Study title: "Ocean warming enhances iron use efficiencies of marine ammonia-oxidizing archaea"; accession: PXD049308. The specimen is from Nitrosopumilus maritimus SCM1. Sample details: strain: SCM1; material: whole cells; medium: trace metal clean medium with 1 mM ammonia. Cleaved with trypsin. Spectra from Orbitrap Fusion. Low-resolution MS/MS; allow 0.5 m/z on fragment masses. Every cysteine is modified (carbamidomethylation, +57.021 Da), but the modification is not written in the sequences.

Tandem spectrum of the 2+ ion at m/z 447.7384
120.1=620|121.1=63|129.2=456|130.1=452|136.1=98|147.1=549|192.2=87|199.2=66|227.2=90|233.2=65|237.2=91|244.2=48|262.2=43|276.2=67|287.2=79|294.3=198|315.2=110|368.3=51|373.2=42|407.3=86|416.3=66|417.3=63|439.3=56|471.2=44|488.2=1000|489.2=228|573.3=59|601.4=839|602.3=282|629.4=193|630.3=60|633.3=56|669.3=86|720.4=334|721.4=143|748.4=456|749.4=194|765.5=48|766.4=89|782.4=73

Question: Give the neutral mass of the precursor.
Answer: Using (m/z − 1.00728) × 2, the mass is 893.462 Da.

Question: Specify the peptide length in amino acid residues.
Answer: Residues: 7.

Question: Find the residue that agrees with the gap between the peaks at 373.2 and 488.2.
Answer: The peaks are 115.0 apart, matching aspartate (D) with residue mass 115.0.

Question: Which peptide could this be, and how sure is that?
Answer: SREDLFK, 0.99

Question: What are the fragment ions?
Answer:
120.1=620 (imm. F)|121.1=63 (none)|129.2=456 (y1-H2O)|130.1=452 (none)|136.1=98 (none)|147.1=549 (y1)|192.2=87 (none)|199.2=66 (none)|227.2=90 (b2-NH3)|233.2=65 (none)|237.2=91 (none)|244.2=48 (b2)|262.2=43 (none)|276.2=67 (y2-H2O)|287.2=79 (none)|294.3=198 (y2)|315.2=110 (none)|368.3=51 (none)|373.2=42 (b3)|407.3=86 (y3)|416.3=66 (none)|417.3=63 (none)|439.3=56 (none)|471.2=44 (b4-NH3)|488.2=1000 (b4)|489.2=228 (b4 M+1)|573.3=59 (a5)|601.4=839 (b5)|602.3=282 (b5 M+1)|629.4=193 (none)|630.3=60 (none)|633.3=56 (y5-H2O)|669.3=86 (none)|720.4=334 (none)|721.4=143 (none)|748.4=456 (b6)|749.4=194 (b6 M+1)|765.5=48 (none)|766.4=89 (none)|782.4=73 (none)

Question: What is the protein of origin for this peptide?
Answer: Uncharacterized protein (Nmar_0046, A9A537), residues 29 to 35.

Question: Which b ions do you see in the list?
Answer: b2, b3, b4, b5 and b6.

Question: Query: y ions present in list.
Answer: y1, y2 and y3.